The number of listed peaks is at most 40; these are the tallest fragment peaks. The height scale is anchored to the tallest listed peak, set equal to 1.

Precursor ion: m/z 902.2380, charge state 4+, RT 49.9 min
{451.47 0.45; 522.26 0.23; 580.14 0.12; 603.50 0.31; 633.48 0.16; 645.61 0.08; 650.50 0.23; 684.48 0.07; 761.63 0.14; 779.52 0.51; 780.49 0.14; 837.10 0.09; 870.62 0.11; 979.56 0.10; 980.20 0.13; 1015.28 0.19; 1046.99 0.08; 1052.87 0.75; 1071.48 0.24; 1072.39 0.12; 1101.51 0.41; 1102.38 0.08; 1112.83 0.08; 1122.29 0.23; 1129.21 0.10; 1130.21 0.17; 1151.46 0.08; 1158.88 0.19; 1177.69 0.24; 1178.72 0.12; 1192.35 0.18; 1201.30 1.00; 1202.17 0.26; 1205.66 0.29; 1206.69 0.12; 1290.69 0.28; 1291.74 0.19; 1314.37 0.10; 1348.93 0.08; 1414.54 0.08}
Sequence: (+304.21)-IQIASESSGIPERPC(+57.02)VLTGTPESIEQAK(+304.21)
How sure: 90%
Mods: an iTRAQ 8-plex tag on the N-terminus, carbamidomethylation on C15 and an iTRAQ 8-plex tag on K28
Molecular formula: C141[13C]14H261N41[15N]2O52S
Theoretical neutral mass: 3604.9232 Da
Explained intensity: 67%
Bonds covered: 12 of 27
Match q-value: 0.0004
From protein: Far upstream element binding protein 3 (Fubp3, G3V829)
Position in protein: 111-138
Residues the ladder does not order: I1-G9, P11-R13, P14-V16, G19-T20, P21-E22, S23-I24
Fragment matches: 451.47: y1; 522.26: y2; 603.50: y8^2; 633.48: y3-NH3; 650.50: y3; 779.52: y4; 780.49: y4 iso1; 837.10: b13^2; 979.56: y6; 1015.28: b16^2; 1071.48: b17^2; 1122.29: b18^2; 1158.88: y18^2; 1177.69: b9; 1178.72: b9 iso1; 1192.35: b20-H2O^2; 1201.30: b20^2; 1205.66: y8; 1206.69: y8 iso1; 1290.69: b10; 1291.74: b10 iso1; 1314.37: b22^2; 1348.93: b23-H2O^2; 1414.54: b24^2

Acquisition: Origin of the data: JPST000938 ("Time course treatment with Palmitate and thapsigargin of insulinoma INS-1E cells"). Organism: Rattus rattus. Experimental condition: material: INS-1E insulinoma cells; strain: INS-1E. The peptides come from proteins digested with trypsin. Fragmentation by CID; spectra measured on LTQ Orbitrap Velos. Fragment m/z values are accurate only to about 0.5.